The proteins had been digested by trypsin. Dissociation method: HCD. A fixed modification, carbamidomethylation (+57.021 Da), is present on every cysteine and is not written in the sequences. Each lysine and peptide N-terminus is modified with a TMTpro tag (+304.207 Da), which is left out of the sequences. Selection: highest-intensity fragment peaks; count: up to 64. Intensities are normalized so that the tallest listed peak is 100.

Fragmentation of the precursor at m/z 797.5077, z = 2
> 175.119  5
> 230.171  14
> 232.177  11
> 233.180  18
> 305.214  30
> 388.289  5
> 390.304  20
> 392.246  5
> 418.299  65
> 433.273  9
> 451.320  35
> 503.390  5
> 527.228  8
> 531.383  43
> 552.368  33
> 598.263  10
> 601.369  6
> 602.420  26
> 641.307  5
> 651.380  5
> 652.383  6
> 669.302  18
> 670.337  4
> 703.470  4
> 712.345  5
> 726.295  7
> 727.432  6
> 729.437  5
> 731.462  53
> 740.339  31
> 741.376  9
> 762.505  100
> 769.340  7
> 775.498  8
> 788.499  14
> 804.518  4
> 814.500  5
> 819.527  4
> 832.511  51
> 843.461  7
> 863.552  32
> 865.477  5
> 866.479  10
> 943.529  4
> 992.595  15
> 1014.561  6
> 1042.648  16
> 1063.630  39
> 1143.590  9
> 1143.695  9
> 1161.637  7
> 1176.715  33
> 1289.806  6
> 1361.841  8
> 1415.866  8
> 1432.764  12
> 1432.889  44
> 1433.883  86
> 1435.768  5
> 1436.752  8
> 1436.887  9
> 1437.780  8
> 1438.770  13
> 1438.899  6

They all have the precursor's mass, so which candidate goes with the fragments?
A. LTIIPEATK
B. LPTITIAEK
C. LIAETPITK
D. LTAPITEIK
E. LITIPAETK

C
In terms of matched b and y ions, the counts are 6 for A, 5 for B, 14 for C, 4 for D and 8 for E.

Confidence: high, 99%
Labelled peaks: y4 = 762.505 | b1 = 418.299 | b4 = 731.462 | b5 = 832.511 | b2 = 531.383 | y7 = 1063.630 | y1 = 451.320 | y2 = 552.368 | y8 = 1176.715 | y5 = 863.552 | cleaved tag = 305.214 | b3 = 602.420 | a1 = 390.304 | b7 = 1042.648 | y6 = 992.595 | precursor-H2O 2+ = 788.499 | b8 = 1143.695 | b5-H2O = 814.500 | a2 = 503.390 | a4 = 703.470 | a5 = 804.518